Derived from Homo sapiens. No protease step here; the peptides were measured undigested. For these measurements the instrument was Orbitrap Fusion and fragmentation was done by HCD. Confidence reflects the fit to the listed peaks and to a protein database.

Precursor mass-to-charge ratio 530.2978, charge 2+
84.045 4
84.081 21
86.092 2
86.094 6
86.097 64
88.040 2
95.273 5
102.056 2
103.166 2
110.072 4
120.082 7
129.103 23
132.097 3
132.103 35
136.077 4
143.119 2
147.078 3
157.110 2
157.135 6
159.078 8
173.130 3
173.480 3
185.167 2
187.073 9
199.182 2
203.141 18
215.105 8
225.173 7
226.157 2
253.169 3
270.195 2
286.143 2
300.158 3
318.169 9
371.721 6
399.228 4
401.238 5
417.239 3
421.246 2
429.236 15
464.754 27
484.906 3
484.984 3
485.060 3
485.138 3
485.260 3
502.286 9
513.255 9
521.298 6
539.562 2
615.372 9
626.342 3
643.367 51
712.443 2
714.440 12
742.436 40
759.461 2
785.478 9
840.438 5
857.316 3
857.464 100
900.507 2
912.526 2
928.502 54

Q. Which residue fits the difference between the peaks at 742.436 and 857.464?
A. Delta = 115.028; match: aspartate (D) (residue mass 115.027).

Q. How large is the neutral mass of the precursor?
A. It is 1058.581 Da, since (m/z − 1.00728) × 2 gives that value.

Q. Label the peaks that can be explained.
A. 132.103 y1 +I; 203.141 y2 +A; 318.169 y3 +D; 417.239 y4 +V; 270.195 b2 +RI; 401.238 b3 +M; 643.367 b5 +EI; 742.436 b6 +V; 371.721 b6++; 857.464 b7 +D; 429.236 b7++; 928.502 b8 +A; 464.754 b8++; 300.158 y3-H2O; 399.228 y4-H2O; 253.169 b2-NH3; 513.255 b4-NH3; 626.342 b5-NH3; 840.438 b7-NH3; 615.372 a5; 714.440 a6; 900.507 a8; 521.298 precursor-H2O++; 159.078 DA-CO internal; 187.073 DA internal; 215.105 VD internal; 286.143 VDA internal; 84.045 imm E-H2O; 86.097 imm L/I; 88.040 imm D; 102.056 imm E

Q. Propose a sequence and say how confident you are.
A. RIMEIVDAI
Probability: 0.99
Lower-ranked matches: none close

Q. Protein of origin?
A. ATP-dependent 6-phosphofructokinase, muscle type (PFKM, P08237), residues 184 to 192.

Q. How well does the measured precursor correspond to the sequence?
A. By calculation the m/z is 530.2970, which means an error of +1.5 ppm.

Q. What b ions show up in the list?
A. b2, b3, b5, b6, b7 and b8.

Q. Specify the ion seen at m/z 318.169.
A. The identity of the m/z 318.169 peak is y3: the last 3 residues (DAI), charge 1+.